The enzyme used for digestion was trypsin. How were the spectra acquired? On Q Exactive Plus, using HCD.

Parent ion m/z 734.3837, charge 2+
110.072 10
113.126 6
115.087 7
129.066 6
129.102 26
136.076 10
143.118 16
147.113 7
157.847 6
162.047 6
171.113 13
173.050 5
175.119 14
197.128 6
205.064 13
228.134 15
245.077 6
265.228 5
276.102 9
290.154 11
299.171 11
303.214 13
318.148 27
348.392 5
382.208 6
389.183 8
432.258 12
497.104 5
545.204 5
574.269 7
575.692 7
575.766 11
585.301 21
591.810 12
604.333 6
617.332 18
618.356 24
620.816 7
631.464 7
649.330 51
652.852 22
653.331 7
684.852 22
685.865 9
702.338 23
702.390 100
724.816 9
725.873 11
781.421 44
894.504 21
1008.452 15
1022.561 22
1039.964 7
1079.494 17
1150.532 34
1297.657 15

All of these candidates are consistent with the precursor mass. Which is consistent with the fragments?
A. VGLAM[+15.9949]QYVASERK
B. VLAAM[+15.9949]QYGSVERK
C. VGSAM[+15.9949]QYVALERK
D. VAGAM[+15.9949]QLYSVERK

Which one? D, VAGAM[+15.9949]QLYSVERK. Matches among the b and y ions: 4 for A, 5 for B, 4 for C and 16 for D.

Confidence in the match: almost certain
Labelled peaks: 147.113 = y1; 303.214 = y2; 432.258 = y3; 618.356 = y5; 781.421 = y6; 894.504 = y7; 1022.561 = y8; 585.301 = y9^2; 620.816 = y10^2; 1297.657 = y11; 649.330 = y11^2; 684.852 = y12^2; 171.113 = b2; 228.134 = b3; 299.171 = b4; 574.269 = b6; 129.102 = y1-H2O; 382.208 = y6-H2O^2; 617.332 = y11-CH4SO^2; 652.852 = y12-CH4SO^2; 143.118 = a2; 702.390 = precursor-CH4SO^2; 725.873 = precursor-NH3^2; 129.066 = int(AG); 276.102 = int(M[+15.9949]Q); 389.183 = int(M[+15.9949]QL); 136.076 = imm. Y